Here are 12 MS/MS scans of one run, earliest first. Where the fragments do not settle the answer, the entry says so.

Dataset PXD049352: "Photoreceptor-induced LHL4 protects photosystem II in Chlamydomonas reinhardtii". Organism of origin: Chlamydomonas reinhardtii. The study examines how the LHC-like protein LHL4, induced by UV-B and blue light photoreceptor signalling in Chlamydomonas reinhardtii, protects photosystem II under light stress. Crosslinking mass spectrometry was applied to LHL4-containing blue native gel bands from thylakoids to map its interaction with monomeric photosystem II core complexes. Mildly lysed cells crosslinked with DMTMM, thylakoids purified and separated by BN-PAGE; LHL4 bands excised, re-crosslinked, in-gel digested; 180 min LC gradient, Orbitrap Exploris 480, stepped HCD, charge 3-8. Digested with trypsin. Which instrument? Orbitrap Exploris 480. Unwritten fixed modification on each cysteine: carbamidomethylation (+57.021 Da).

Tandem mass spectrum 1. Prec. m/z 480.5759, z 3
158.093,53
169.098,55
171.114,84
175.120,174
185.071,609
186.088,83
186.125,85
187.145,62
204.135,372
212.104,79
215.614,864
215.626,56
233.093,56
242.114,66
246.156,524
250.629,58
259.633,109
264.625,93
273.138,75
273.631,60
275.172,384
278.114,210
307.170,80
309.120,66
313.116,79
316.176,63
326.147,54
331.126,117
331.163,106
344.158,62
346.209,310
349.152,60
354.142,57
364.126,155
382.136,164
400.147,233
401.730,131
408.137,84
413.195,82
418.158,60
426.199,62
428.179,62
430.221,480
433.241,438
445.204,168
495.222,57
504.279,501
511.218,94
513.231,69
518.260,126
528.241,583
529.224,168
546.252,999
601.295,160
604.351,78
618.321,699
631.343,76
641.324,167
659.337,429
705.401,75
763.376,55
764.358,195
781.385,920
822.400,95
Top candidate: KSN(deam)NTIYNASAAGK
ID confidence: 75%
Runners-up: KSNN(deam)TIYNASAAGK (15%)
Same sequence; the site is what is uncertain.
What each peak is for the leading candidate: 158.093 (internal NA-CO), 186.088 (internal NA), 186.125 (y2-H2O), 204.135 (y2), 264.625 (b5-H2O^2), 273.631 (b5^2), 275.172 (y3), 278.114 (internal YN), 313.116 (internal N(deam)NT-H2O), 331.126 (internal N(deam)NT), 331.163 (b3), 344.158 (internal NASA), 346.209 (y4), 349.152 (internal YNA), 418.158 (internal SN(deam)NT), 428.179 (b4-NH3), 433.241 (y5), 445.204 (b4), 504.279 (y6), 518.260 (a5), 528.241 (b5-H2O), 529.224 (b5-NH3), 546.252 (b5), 601.295 (y7-NH3), 618.321 (y7), 631.343 (a6), 641.324 (b6-H2O), 659.337 (b6), 763.376 (y8-H2O), 764.358 (y8-NH3), 781.385 (y8), 822.400 (b7)

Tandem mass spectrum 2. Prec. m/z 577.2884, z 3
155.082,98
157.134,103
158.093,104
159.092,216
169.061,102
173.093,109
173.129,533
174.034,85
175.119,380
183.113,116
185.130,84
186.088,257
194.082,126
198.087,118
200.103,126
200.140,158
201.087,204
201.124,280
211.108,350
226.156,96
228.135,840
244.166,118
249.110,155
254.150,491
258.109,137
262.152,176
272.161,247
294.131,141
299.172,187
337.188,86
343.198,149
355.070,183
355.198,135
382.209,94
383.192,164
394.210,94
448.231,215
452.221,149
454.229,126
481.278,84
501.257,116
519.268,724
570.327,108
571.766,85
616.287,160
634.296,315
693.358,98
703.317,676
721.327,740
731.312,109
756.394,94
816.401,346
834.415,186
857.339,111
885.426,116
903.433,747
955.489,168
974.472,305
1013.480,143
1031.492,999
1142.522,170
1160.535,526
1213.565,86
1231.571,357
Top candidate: VQASLAEGAS(-h2o)LSDAWSR
ID confidence: 60%
Runners-up: VQASLAEGASLS(-h2o)DAWSR (20%); VQASLAEGASLSD(-h2o)AWSR (10%)
Same sequence; the site is what is uncertain.
What each peak is for the leading candidate: 157.134 (internal LA-CO), 158.093 (y1-NH3), 159.092 (Imm-W), 173.093 (internal AE-CO), 173.129 (internal SL-CO), 175.119 (y1), 183.113 (internal S(-h2o)L), 185.130 (internal LA), 198.087 (internal GAS(-h2o)), 200.103 (internal QA), 200.140 (a2), 201.087 (internal AE), 201.124 (internal SL), 211.108 (b2-NH3), 228.135 (b2), 254.150 (internal AS(-h2o)L), 258.109 (internal AEG), 262.152 (y2), 272.161 (internal ASL), 299.172 (b3), 343.198 (internal ASLA), 448.231 (y3), 452.221 (y8^2), 481.278 (b5-H2O), 501.257 (y4-H2O), 519.268 (y4), 570.327 (b6), 571.766 (y11-H2O^2), 616.287 (y12^2), 634.296 (y5), 703.317 (y6-H2O), 721.327 (y6), 756.394 (b8), 816.401 (y7-H2O), 834.415 (y7), 885.426 (y8-H2O), 903.433 (y8), 974.472 (y9), 1013.480 (y10-H2O), 1031.492 (y10), 1142.522 (y11-H2O), 1160.535 (y11), 1213.565 (y12-H2O), 1231.571 (y12)

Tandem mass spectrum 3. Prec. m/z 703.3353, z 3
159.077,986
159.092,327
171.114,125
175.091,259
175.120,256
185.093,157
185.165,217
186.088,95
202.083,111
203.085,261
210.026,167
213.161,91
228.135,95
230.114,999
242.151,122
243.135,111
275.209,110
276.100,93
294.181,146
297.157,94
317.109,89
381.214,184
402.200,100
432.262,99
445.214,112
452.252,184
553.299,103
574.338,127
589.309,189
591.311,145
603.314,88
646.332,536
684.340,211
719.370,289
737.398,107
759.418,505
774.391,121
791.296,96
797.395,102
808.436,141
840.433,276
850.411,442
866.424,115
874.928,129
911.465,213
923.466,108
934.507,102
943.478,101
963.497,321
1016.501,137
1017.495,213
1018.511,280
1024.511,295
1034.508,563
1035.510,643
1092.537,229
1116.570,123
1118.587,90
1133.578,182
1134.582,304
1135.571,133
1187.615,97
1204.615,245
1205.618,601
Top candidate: TGAMNSGDGIAVGW(diox)LGHASFK
ID confidence: 90%
Chemical formula: C91H138N26O30S; Error: +2.3 ppm; Order not shown by the fragments: T1-G2, M4-G9, G13-W14, F20-K21
What each peak is: 159.077 (b2), 159.092 (Imm-W), 228.135 (internal AVG), 230.114 (b3), 242.151 (internal GIA), 294.181 (y2), 317.109 (internal SGDG), 381.214 (y3), 452.252 (y4), 589.309 (y5), 646.332 (y6), 759.418 (y7), 791.296 (b9), 1016.501 (y9-H2O), 1034.508 (y9), 1035.510 (y9+i), 1133.578 (y10), 1204.615 (y11)

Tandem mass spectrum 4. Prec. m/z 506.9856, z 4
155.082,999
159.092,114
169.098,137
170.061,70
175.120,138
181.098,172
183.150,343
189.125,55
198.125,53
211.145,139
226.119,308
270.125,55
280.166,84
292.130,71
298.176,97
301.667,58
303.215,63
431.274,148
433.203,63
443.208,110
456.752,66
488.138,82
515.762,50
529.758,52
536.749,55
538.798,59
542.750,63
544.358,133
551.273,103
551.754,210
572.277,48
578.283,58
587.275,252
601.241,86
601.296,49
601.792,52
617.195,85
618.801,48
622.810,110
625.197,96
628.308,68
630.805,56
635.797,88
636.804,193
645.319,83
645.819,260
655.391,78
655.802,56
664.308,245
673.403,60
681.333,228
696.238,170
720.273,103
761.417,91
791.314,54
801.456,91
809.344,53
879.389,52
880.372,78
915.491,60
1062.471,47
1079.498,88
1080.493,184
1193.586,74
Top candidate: YQWDQGFFQQEIQKR + an aluminium ion in place of three protons (+23.958 Da) (site open)
ID confidence: 40%
What each peak is: 159.092 (Imm-W), 175.120 (y1), 292.130 (b2), 303.215 (y2), 431.274 (y3), 456.752 (y7-NH3^2), 538.798 (y8^2), 544.358 (y4), 617.195 (b4), 655.391 (y5-H2O), 673.403 (y5), 801.456 (y6)

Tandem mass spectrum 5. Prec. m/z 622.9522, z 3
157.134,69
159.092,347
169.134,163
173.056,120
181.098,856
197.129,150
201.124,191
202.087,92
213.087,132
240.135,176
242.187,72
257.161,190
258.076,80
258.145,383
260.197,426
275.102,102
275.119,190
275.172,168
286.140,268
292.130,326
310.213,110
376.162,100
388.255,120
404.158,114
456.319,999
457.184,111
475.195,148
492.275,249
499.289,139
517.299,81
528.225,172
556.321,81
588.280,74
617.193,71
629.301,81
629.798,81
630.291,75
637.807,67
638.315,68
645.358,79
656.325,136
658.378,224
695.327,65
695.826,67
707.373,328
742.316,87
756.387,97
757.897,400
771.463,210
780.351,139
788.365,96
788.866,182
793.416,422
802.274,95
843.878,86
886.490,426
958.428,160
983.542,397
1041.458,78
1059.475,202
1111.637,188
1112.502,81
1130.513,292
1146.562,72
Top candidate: unknown

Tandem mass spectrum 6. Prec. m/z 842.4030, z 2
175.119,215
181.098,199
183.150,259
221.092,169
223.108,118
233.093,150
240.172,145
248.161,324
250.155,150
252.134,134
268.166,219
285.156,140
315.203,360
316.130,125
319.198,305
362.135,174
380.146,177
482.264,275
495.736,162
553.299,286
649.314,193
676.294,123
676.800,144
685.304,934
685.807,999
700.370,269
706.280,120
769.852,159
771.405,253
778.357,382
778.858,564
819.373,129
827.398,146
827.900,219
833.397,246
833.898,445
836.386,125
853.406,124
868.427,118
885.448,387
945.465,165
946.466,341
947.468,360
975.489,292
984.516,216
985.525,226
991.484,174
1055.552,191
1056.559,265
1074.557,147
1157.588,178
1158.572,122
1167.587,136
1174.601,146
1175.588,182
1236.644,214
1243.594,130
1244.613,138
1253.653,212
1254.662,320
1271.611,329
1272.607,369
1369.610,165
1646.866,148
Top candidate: YSEMVVPILSPDPAK with a calcium ion in place of two protons (+37.947 Da); the site is not settled
ID confidence: 35%
What each peak is: 223.108 (a2), 233.093 (b2-H2O), 315.203 (y3), 362.135 (b3-H2O), 380.146 (b3), 833.397 (precursor-H2O^2), 833.898 (precursor-NH3^2), 975.489 (y9), 1074.557 (y10), 1369.610 (b12)

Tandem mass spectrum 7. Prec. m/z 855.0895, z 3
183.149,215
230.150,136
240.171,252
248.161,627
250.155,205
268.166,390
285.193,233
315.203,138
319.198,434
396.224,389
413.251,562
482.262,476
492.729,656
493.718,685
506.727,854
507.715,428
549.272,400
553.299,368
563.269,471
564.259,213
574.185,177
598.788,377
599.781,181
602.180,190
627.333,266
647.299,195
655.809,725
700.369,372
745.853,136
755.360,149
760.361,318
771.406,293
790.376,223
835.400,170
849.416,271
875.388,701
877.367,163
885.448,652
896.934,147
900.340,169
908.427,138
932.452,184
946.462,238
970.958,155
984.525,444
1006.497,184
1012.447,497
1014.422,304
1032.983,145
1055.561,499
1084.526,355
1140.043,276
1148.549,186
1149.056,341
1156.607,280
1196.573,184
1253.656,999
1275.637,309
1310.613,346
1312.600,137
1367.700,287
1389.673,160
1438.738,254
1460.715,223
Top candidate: GPIQNLDDHLANPTAVNAFAYATK and a sodium ion in place of a proton (+21.982 Da), position not fixed by the fragments
ID confidence: 90%
What each peak is: 230.150 (y2-H2O), 240.171 (a3), 248.161 (y2), 250.155 (b3-H2O), 268.166 (b3), 319.198 (y3), 396.224 (b4), 482.262 (y4), 506.727 (b9^2), 553.299 (y5), 563.269 (b10^2), 598.788 (b11^2), 627.333 (y12^2), 647.299 (b12-NH3^2), 655.809 (b12^2), 700.369 (y6), 745.853 (b14-H2O^2), 760.361 (b7), 771.406 (y7), 790.376 (b15^2), 849.416 (precursor-NH3^3), 875.388 (b8), 885.448 (y8), 896.934 (b17^2), 932.452 (b18^2), 970.958 (y18^2), 984.525 (y9), 1012.447 (b9), 1055.561 (y10), 1084.526 (y20^2), 1140.043 (y21-NH3^2), 1148.549 (y21^2), 1149.056 (y21^2+i), 1156.607 (y11), 1196.573 (b11), 1253.656 (y12), 1310.613 (b12), 1367.700 (y13), 1438.738 (y14)

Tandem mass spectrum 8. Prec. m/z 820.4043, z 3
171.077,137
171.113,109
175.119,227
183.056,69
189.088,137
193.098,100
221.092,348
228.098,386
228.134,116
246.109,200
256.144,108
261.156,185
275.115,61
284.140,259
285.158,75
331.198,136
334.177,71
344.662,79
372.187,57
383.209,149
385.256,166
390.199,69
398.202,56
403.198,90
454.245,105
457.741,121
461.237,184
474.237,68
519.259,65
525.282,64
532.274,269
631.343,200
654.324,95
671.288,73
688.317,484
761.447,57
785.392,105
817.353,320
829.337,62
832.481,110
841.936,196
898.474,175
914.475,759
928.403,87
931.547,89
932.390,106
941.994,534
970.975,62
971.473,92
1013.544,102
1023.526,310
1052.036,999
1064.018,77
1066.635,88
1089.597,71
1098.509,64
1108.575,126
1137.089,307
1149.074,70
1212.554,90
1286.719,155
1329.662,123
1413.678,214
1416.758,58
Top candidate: YGLNAVCTHLGCVVPWVAAENK as its M+1 isotope
ID confidence: 80%
What each peak is: 193.098 (a2), 221.092 (b2), 261.156 (y2), 285.158 (internal GLN), 334.177 (b3), 372.187 (y3-H2O), 383.209 (internal VPW), 390.199 (y3), 454.245 (internal PWVA), 457.741 (y8^2), 461.237 (y4), 519.259 (b5), 525.282 (internal PWVAA), 532.274 (y5), 631.343 (y6), 654.324 (internal PWVAAE), 914.475 (y8), 1013.544 (y9), 1329.662 (y12)

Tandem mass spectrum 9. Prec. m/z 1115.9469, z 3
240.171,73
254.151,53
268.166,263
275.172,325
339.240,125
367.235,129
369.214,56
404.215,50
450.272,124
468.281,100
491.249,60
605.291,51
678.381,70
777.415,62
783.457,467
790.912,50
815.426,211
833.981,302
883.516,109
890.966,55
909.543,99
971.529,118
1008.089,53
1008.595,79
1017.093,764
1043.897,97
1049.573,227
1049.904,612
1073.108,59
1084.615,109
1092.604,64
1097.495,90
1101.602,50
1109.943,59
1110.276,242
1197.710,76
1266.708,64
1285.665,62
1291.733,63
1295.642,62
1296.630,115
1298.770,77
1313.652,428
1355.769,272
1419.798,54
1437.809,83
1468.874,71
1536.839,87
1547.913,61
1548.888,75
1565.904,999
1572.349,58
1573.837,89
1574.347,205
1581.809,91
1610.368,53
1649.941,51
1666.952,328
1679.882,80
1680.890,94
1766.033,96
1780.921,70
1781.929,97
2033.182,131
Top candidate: AKPSKVNSDFQE(-h2o)PGLVTPLGTLLRPLNSEAGK
ID confidence: 15%
Runners-up: AKPSKVNSD(-h2o)FQEPGLVTPLGTLLRPLNSEAGK (10%); AKPSKVNS(-h2o)DFQEPGLVTPLGTLLRPLNSEAGK (5%); AKPS(-h2o)KVNSDFQEPGLVTPLGTLLRPLNSEAGK (5%)
Same sequence; the site is what is uncertain.
What each peak is for the leading candidate: 268.166 (internal PGL), 275.172 (y3), 367.235 (internal PGLV), 369.214 (internal TPLG), 404.215 (y4), 468.281 (internal PGLVT), 491.249 (y5), 605.291 (y6), 678.381 (y13^2), 783.457 (y15^2), 790.912 (b15^2), 815.426 (y8), 833.981 (y16^2), 883.516 (y17^2), 890.966 (b17^2), 971.529 (y9), 1008.089 (y20-H2O^2), 1008.595 (y20-H2O^2+i), 1017.093 (y20^2), 1049.573 (y30^3), 1049.904 (y30^3+i), 1084.615 (y10), 1109.943 (precursor-H2O^3), 1110.276 (precursor-NH3^3), 1197.710 (y11), 1285.665 (a12), 1295.642 (b12-H2O), 1296.630 (b12-NH3), 1313.652 (b12), 1355.769 (y13), 1548.888 (y15-NH3), 1565.904 (y15), 1573.837 (y30^2), 1574.347 (y30^2+i), 1649.941 (y16-NH3), 1666.952 (y16), 1679.882 (b16), 1680.890 (b16+i), 1766.033 (y17), 1780.921 (b17), 1781.929 (b17+i), 2033.182 (y20)

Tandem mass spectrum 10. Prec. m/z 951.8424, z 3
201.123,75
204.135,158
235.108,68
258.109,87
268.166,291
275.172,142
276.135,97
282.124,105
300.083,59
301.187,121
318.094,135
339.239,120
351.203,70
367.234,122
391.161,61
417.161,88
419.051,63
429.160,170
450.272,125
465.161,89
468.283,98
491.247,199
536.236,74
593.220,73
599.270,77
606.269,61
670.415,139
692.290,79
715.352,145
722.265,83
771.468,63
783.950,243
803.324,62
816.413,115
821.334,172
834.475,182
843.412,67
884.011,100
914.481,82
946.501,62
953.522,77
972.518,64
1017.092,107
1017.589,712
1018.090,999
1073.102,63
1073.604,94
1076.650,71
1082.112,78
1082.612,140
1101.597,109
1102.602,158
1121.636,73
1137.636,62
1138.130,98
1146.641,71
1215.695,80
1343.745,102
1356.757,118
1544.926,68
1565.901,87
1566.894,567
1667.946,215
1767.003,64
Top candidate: VNSDFQEPGLVTPLGTLLRPLN(deam)SEAGK
ID confidence: 90%
Chemical formula: C126H205N33O42; Error: +4.7 ppm; Order not shown by the fragments: V1-Q6, P8-L10, P13-L14, G15-L18, P20-L21, S23-E24, G26-K27
What each peak is: 204.135 (y2), 258.109 (internal EAG), 268.166 (internal PGL), 275.172 (y3), 367.234 (internal PGLV), 391.161 (internal DFQ), 468.283 (internal PGLVT), 491.247 (y5), 606.269 (y6), 783.950 (y15^2), 803.324 (b7-NH3), 816.413 (y8), 834.475 (y16^2), 884.011 (y17^2), 972.518 (y9), 1017.589 (y20^2), 1018.090 (y20^2+i), 1073.102 (y21-H2O^2), 1073.604 (y21-NH3^2), 1082.112 (y21^2), 1082.612 (y21^2+i), 1137.636 (y22-NH3^2), 1138.130 (y22-NH3^2+i), 1356.757 (y13), 1566.894 (y15), 1667.946 (y16), 1767.003 (y17)

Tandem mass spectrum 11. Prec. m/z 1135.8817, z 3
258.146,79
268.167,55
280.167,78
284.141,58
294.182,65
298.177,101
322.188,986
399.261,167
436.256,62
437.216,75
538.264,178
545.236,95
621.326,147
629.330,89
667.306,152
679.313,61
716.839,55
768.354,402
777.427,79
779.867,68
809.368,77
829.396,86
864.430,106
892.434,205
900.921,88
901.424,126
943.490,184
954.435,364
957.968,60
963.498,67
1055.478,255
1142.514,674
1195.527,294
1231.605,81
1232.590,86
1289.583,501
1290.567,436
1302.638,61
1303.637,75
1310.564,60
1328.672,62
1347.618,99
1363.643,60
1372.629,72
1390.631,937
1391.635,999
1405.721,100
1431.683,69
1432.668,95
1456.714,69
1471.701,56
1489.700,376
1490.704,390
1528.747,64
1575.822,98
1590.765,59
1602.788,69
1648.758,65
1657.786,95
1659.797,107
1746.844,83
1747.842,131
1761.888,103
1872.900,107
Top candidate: no peptide assigned

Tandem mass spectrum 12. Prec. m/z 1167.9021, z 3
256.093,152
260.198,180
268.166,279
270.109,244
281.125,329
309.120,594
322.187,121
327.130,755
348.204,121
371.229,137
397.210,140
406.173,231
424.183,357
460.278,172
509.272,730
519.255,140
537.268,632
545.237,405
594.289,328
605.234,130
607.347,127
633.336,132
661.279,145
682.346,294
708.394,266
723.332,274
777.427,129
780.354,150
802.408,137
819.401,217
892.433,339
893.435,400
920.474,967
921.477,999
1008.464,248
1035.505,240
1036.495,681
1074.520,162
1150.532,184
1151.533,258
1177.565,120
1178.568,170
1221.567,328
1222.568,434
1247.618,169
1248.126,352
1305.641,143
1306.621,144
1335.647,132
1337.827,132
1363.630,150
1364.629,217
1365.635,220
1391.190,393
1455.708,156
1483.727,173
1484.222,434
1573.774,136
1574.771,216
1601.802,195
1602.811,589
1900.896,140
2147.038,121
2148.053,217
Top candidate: no confident match